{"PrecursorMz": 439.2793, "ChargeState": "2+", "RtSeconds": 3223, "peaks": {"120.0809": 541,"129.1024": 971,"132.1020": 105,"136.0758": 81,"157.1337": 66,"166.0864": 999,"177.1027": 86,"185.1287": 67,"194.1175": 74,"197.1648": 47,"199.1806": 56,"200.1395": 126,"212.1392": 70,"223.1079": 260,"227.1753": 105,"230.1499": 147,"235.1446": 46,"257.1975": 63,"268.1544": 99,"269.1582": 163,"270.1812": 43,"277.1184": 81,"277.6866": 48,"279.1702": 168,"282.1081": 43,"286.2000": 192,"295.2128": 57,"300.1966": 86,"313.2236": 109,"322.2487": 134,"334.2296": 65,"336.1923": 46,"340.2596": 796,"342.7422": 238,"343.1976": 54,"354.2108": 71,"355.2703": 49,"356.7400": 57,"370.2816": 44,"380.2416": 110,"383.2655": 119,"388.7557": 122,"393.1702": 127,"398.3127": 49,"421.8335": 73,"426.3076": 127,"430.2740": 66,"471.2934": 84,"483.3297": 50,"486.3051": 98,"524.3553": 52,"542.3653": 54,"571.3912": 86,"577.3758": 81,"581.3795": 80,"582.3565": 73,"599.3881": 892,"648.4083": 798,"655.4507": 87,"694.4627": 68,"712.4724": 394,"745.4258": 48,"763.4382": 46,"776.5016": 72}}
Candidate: TKAKIIGF (confidence 60%); else TKAKLLGF (confidence 40%)
Ion assignments, taking the likeliest candidate:
ion	m/z
F immonium	120.08
y1	166.09
b2-H2O	212.14
y2	223.11
b2	230.15
y3	336.19
int(KII)	355.27
b7 2+	356.74
y7-NH3 2+	380.24
y7 2+	388.76
precursor-H2O 2+	430.27
b5-H2O	524.36
b5	542.37
y5	577.38
y6	648.41
b6	655.45
b7-H2O	694.46
b7	712.47
y7	776.50
Probable second peptide in the scan: LAKLM(+15.99)ATL (2+), giving y1 132.10, b2 185.13, b3 313.22, b4 426.31, b7 745.43, y7 763.44

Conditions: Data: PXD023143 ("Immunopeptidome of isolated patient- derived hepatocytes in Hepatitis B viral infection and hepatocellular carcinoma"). The biological material was derived from Homo sapiens. The sample: extract: HLA-I bound peptides (immunoprecipitation). The peptides went into the measurement without being digested by a protease. Acquired on Orbitrap Fusion Lumos with HCD.